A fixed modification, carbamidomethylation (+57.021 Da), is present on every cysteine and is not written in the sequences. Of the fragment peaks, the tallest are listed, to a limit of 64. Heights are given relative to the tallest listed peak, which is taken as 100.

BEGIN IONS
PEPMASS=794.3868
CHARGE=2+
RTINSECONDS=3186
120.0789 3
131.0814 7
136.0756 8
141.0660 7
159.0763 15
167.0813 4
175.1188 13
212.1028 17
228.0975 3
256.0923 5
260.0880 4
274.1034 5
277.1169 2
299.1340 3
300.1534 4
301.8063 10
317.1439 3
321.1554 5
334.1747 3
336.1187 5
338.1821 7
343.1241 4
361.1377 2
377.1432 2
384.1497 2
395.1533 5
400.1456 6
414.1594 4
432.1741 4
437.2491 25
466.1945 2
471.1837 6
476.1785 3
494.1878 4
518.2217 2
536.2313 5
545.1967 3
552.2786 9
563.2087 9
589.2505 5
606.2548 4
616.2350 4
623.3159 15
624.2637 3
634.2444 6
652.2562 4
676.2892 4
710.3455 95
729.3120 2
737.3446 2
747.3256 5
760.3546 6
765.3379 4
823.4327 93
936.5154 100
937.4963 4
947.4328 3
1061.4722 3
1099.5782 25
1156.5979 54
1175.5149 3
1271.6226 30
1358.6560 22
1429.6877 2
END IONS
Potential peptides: {"ASASDGYLISADVYR": "secure, 99%"}
Modified residues: none | Chemical formula: C69H106N18O25 | Monoisotopic mass: 1586.7577 Da | Share of listed intensity explained: 85% | Bonds covered: 13 of 14 | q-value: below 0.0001 | Neutral mass: 1586.759 Da | Residues the ladder does not order: A1-S2
Ion assignments: 175.1188 y1 +R | 338.1821 y2 +Y | 437.2491 y3 +V | 552.2786 y4 +D | 623.3159 y5 +A | 710.3455 y6 +S | 823.4327 y7 +I | 936.5154 y8 +L | 1099.5782 y9 +Y | 1156.5979 y10 +G | 1271.6226 y11 +D | 1358.6560 y12 +S | 1429.6877 y13 +A | 159.0763 b2 +AS | 317.1439 b4 +AS | 432.1741 b5 +D | 652.2562 b7 +GY | 765.3379 b8 +L | 321.1554 y2-NH3 | 141.0660 b2-H2O | 212.1028 b3-H2O | 299.1340 b4-H2O | 414.1594 b5-H2O | 471.1837 b6-H2O | 634.2444 b7-H2O | 747.3256 b8-H2O | 131.0814 a2 | 624.2637 a7 | 737.3446 a8 | 256.0923 int. ASD-H2O | 260.0880 int. SDG | 274.1034 int. ASD | 334.1747 int. GYL | 336.1187 int. DGY | 361.1377 int. SASD | 136.0756 immonium Y

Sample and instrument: Source species: Sordaria macrospora. Protease: trypsin.